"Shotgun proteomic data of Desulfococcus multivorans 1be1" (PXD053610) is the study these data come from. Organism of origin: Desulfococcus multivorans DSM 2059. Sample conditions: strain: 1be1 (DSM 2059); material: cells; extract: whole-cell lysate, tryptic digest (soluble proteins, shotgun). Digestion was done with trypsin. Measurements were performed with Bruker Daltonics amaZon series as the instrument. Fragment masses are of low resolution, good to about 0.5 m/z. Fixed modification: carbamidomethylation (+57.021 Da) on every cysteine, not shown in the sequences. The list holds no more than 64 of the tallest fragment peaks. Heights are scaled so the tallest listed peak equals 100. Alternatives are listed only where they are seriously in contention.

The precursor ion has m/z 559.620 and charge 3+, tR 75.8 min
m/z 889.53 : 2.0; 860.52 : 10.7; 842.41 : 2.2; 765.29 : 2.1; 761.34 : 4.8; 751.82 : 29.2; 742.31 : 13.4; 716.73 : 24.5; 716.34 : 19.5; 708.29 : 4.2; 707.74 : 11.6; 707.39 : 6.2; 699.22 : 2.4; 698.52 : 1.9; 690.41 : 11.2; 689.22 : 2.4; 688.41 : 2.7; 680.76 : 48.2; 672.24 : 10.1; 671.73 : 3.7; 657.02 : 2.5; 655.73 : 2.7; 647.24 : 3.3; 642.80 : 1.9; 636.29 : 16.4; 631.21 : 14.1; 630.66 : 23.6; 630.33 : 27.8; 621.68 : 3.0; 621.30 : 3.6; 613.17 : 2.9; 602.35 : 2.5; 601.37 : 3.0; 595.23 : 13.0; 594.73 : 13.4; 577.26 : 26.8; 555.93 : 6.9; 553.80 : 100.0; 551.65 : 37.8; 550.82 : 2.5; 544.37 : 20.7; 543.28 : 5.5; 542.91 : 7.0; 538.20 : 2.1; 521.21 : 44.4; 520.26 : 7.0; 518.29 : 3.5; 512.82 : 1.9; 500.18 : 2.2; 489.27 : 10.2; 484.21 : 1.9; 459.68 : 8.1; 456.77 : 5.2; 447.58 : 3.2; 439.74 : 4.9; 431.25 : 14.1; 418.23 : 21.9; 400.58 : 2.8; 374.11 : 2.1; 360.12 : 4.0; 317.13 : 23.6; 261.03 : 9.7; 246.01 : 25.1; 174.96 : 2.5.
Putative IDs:
  NGKPDDTALEFATAAR 99%
Mods: none
Elemental formula: C71H113N21O26
Monoisotopic mass: 1675.8166 Da
Bonds covered: 8 of 15
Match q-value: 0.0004
Observed mass: 1675.838 Da
Order taken from the database: N1-A8
Ion assignments: {"246.01": "y2", "317.13": "y3", "418.23": "y4", "489.27": "y5", "636.29": "y6", "765.29": "y7", "439.74": "y8^2", "456.77": "b9^2", "521.21": "b10^2", "594.73": "b11^2", "630.33": "b12^2", "680.76": "b13^2", "716.73": "b14^2", "751.82": "b15^2", "672.24": "b13-NH3^2 or b13-H2O^2", "707.74": "b14-NH3^2 or b14-H2O^2", "553.80": "precursor-H2O^3"}